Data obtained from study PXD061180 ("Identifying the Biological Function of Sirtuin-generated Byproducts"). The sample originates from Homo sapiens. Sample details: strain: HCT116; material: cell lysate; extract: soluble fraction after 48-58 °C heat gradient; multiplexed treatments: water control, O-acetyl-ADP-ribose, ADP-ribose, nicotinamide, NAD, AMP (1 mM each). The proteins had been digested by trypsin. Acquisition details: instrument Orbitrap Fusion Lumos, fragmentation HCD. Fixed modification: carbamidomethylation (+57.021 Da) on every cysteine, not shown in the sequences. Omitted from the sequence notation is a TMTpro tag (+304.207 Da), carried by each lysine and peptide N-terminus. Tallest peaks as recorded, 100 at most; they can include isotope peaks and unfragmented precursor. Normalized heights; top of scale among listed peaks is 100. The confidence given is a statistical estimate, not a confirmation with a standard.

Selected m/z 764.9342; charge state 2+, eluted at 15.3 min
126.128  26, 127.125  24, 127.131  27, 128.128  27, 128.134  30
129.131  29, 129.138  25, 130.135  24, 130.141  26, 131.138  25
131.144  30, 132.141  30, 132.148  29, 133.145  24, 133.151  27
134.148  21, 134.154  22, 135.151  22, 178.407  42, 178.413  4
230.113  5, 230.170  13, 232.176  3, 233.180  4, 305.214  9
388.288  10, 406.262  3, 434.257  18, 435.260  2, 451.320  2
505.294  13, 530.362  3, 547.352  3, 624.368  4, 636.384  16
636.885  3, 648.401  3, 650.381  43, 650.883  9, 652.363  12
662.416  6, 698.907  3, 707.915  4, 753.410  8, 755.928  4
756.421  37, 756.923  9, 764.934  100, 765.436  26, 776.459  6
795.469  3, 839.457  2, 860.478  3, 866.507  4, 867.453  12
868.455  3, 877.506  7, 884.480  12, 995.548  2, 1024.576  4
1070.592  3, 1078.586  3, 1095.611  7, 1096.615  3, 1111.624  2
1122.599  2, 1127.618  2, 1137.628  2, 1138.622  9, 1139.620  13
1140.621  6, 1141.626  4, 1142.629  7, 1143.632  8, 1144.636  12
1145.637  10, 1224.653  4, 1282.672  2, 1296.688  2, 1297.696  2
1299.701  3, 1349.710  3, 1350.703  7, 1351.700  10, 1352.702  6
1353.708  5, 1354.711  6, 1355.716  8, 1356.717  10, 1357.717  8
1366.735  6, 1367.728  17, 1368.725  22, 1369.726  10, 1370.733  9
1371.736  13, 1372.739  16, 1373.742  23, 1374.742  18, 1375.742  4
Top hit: EAFTNKPN (prob. 0.99)
Mass error: -0.3 ppm
Source protein: Filamin-B (FLNB, O75369)
Position in protein: 1340-1347
Taxon: Homo sapiens
Precursor neutral mass: 1527.854 Da
Peptide ends: one end was not made by the enzyme
Identified fragments:
reporter: 126.128
reporter: 127.125
reporter: 127.131
reporter: 128.128
reporter: 128.134
reporter: 129.131
reporter: 129.138
reporter: 130.135
reporter: 130.141
reporter: 131.138
reporter: 131.144
reporter: 132.141
reporter: 132.148
reporter: 133.145
reporter: 133.151
reporter: 134.148
reporter: 134.154
reporter: 135.151
y2+: 230.113
intact tag: 305.214
a1+: 406.262
b1+: 434.257
b1+ iso1: 435.260
b2+: 505.294
a3+: 624.368
int TNK: 648.401
b6++: 650.381
b6++ iso1: 650.883
b3+: 652.363
y3+: 662.416
b7++: 698.907
b4+: 753.410
parent-H2O++: 755.928
parent-NH3++: 756.421
parent-NH3++ iso1: 756.923
parent++: 764.934
parent++ iso1: 765.436
y4+: 776.459
int FTNK: 795.469
a5+: 839.457
y5-NH3+: 860.478
b5+: 867.453
b5+ iso1: 868.455
y5+: 877.506
y6+: 1024.576
y7-NH3+: 1078.586
y7+: 1095.611
y7+ iso1: 1096.615